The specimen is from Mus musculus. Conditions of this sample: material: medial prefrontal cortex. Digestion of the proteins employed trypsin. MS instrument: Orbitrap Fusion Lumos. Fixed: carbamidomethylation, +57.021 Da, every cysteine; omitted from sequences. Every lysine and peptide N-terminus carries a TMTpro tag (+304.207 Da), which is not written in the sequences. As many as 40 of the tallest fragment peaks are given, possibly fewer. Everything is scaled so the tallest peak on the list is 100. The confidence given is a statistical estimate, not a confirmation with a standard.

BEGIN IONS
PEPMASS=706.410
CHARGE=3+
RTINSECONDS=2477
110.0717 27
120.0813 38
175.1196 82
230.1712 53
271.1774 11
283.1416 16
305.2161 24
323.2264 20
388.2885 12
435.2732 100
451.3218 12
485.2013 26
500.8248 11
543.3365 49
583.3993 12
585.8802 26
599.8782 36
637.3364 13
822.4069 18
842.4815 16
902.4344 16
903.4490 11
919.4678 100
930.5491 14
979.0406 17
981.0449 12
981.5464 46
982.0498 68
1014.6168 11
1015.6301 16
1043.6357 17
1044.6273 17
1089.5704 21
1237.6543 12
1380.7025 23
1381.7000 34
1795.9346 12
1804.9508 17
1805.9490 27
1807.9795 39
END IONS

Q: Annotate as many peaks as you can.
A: 120.0813: immonium F | 175.1196: y1 | 271.1774: y2-NH3 | 283.1416: internal-PGQ | 305.2161: intact tag | 435.2732: y3 | 485.2013: internal-PGQSD | 543.3365: b5++ | 599.8782: b6++ | 637.3364: y5 | 822.4069: y7 | 902.4344: y8-NH3 | 919.4678: y8 | 1089.5704: y10 | 1380.7025: y13 | 1381.7000: y13 isotope

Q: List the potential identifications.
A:
1. KGSFGLPGQSDFLR, 99%

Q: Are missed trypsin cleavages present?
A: 1 (after K1).

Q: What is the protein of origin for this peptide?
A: Membrane-associated phosphatidylinositol transfer protein 2 (Pitpnm2, Q6ZPQ6), residues 1261 to 1274.

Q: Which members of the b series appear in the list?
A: b5 and b6.